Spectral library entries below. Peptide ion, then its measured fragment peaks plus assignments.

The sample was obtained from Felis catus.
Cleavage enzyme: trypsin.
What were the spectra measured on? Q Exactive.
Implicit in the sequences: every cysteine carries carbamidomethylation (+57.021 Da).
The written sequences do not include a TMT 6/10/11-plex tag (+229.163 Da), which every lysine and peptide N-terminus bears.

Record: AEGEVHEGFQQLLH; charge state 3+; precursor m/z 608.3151
- 101.072 82 Q immonium
- 102.056 48 E immonium
- 110.072 999 H immonium
- 120.081 406 F immonium
- 133.043 25
- 136.076 132
- 155.082 53
- 156.077 517 y1
- 175.119 88
- 230.170 374 whole tag
- 240.099 21
- 244.093 56
- 248.180 88
- 261.123 23
- 269.161 73 y2
- 298.104 24
- 307.196 74
- 315.130 21
- 317.203 46
- 343.188 51
- 343.691 72
- 345.197 79
- 358.229 58
- 376.276 334
- 426.725 139 b6²⁺
- 430.290 101
- 458.284 21
- 473.326 50
- 487.266 23 b3
- 491.243 88 b7²⁺
- 491.305 97
- 501.324 260
- 505.316 96
- 519.756 153 b8²⁺
- 521.288 46
- 529.316 48
- 530.346 51
- 579.296 105
- 588.319 77 a4
- 590.371 25
- 591.371 50
- 593.291 71 b9²⁺
- 601.804 64
- 616.313 293 b4
- 633.383 81
- 635.338 120
- 657.324 132 b10²⁺
- 665.831 51
- 685.365 56
- 687.366 78
- 715.383 214 b5
- 721.345 138 b11²⁺
- 732.445 23
- 733.439 22
- 748.408 33
- 761.440 134
- 763.403 59
- 805.431 47
- 832.467 52
- 852.441 25 b6
- 921.462 22
- 1018.528 24
- 1061.635 22
- 1075.541 54
How sure: 0.99

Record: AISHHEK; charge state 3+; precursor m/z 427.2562
- 110.072 999 H immonium
- 158.093 18
- 175.119 67
- 182.093 20
- 209.104 22
- 230.170 115 whole tag
- 239.114 23 int HE-CO
- 248.181 111
- 249.099 15 int HE-H2O
- 267.108 32 int HE
- 273.212 28 a1
- 301.207 93 b1
- 303.682 24
- 321.693 168 y3²⁺
- 374.228 26
- 376.276 138 y1
- 383.214 20
- 386.296 31 a2
- 414.292 87 b2
- 430.251 69
- 471.267 14
- 473.332 19 a3
- 483.315 41 b3-H2O
- 487.308 21 y2-H2O
- 501.328 145 b3
- 505.318 215 y2
- 526.790 15
- 535.305 27
- 610.388 72 a4
- 620.369 25 b4-H2O
- 638.384 74 b4
- 642.378 39 y3
How sure: 0.99

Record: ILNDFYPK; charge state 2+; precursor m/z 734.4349
- 101.071 44
- 102.056 59
- 110.072 138
- 120.081 274 F immonium
- 133.043 42
- 136.076 286 Y immonium
- 159.092 63
- 167.083 19
- 169.098 38
- 171.077 31
- 173.150 20
- 175.119 30
- 175.156 69
- 185.092 18
- 186.153 35
- 188.159 93
- 199.109 35
- 217.083 34
- 227.104 33
- 229.167 27
- 230.170 999 whole tag
- 231.115 17
- 232.113 48
- 248.181 350
- 249.161 18
- 284.126 21
- 315.259 285 a1
- 317.205 47
- 343.254 392 b1
- 376.276 271 y1
- 412.278 44
- 445.303 17
- 456.341 35 b2
- 473.329 279 y2
- 475.288 80
- 503.284 317
- 523.343 163
- 570.380 21 b3
- 574.366 69
- 576.376 19
- 602.353 98
- 620.359 74
- 652.392 54
- 685.408 114 b4
- 689.347 175
- 691.431 21
- 703.041 46
- 703.373 31
- 716.404 42
- 725.927 35 prec-NH3²⁺
- 753.438 95
- 783.457 31 y4
- 822.464 20
- 832.477 44 b5
- 852.413 53
- 860.402 40
- 861.390 46
- 939.457 37
- 974.481 33
- 995.550 41
- 1068.493 42
- 1137.516 17
- 1311.750 37
- 1312.733 19
How sure: 0.99

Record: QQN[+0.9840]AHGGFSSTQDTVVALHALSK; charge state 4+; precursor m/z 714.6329
- 101.072 162 Q immonium
- 102.056 110
- 110.072 742 H immonium
- 119.049 39
- 120.081 111 F immonium
- 133.043 73
- 134.064 56
- 136.076 507
- 175.119 178
- 209.103 71
- 215.103 39
- 230.170 701 whole tag
- 237.168 69
- 242.150 140
- 244.165 122
- 248.181 253
- 258.109 96
- 317.202 63
- 328.113 83
- 329.237 61
- 343.253 68
- 376.276 528 y1
- 391.210 59
- 392.748 121 y5²⁺
- 405.209 107 b5²⁺
- 433.720 88 b6²⁺
- 445.304 68
- 462.230 98 b7²⁺
- 463.307 216 y2
- 473.329 999
- 486.286 62 b2
- 520.328 213
- 521.767 82
- 544.369 89
- 550.801 67
- 572.397 137
- 576.393 200 y3
- 601.321 265
- 604.786 53
- 612.402 65
- 613.793 38 b10-H2O²⁺
- 647.429 309 y4
- 649.371 93
- 655.307 71
- 657.464 111
- 672.346 191 b4
- 673.357 100
- 682.887 118
- 702.865 73
- 719.333 122
- 720.325 72
- 784.485 161 y5
- 794.864 120 b13²⁺
- 801.424 38
- 802.414 365
- 809.410 86 b5
- 832.408 92
- 836.375 110 b14-H2O²⁺
- 837.453 109
- 845.382 64 b14²⁺
- 915.488 100
- 960.465 102
- 961.476 123
- 1100.581 75
How sure: 0.98

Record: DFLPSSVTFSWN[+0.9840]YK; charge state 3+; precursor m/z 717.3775
- 110.072 147
- 120.081 999 F immonium
- 132.081 162
- 136.076 575 Y immonium
- 159.079 51
- 159.092 644 W immonium
- 159.113 128 int SV-CO
- 167.082 110
- 171.113 66
- 175.119 137
- 183.114 51 int VT-H2O
- 183.150 163
- 187.088 67
- 187.108 58 int SV
- 201.124 51 int VT
- 221.129 144
- 227.102 61
- 230.170 653 whole tag
- 236.102 61
- 246.124 59
- 248.181 132
- 254.114 99
- 270.144 52
- 270.181 147
- 280.165 231
- 343.255 127
- 345.198 165 b1
- 356.147 92
- 361.221 50
- 376.276 705 y1
- 420.727 48 y4²⁺
- 464.270 61 a2
- 473.327 113
- 490.260 52
- 492.263 310 b2
- 512.850 65
- 528.334 139
- 538.796 64
- 539.340 620 y2
- 577.351 131 a3
- 604.342 52
- 605.349 957 b3
- 617.308 56
- 630.843 106
- 653.376 137
- 654.369 483 y3
- 666.364 46
- 687.415 107
- 690.362 222
- 714.408 149
- 789.422 123 b5
- 807.410 802
- 815.422 158
- 840.444 178 y4
- 858.458 268 b6-H2O
- 859.448 61
- 876.469 282 b6
- 904.457 58
- 927.472 111 y5
- 946.460 132
- 975.528 142 b7
- 1058.561 65 b8-H2O
- 1086.552 161
- 1132.566 126
How sure: 0.99